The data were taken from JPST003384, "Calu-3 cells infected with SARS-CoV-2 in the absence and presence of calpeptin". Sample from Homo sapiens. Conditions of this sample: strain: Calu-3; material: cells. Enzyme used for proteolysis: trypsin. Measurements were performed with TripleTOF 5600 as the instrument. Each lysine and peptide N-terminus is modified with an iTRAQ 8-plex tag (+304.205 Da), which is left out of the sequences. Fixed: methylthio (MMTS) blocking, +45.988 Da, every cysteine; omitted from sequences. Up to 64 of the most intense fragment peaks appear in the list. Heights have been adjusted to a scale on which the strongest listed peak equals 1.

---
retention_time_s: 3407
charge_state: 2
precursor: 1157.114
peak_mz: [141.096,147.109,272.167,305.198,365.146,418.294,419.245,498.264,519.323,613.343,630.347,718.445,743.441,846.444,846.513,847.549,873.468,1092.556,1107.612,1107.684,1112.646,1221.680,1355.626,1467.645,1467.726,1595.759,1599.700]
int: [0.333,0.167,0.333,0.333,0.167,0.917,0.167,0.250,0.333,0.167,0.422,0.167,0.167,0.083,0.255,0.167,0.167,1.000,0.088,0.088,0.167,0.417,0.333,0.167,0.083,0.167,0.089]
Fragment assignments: {"y2": 272.167, "b1": 418.294, "y3": 419.245, "y5": 630.347, "b4": 718.445, "b5": 846.513, "y9": 1092.556, "b8": 1221.680, "y12": 1467.726, "y13": 1595.759}
Ranked matches:
1. LTQAQIFDYGEIPNFPR: fairly high
PTMs: only the fixed ones
Theoretical neutral mass: 2312.2108 Da
Matched intensity: 55%
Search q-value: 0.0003
Precursor neutral mass: 2312.213 Da
Order taken from the database: T2-A4, I6-D8, Y9-I12, P13-N14, P16-R17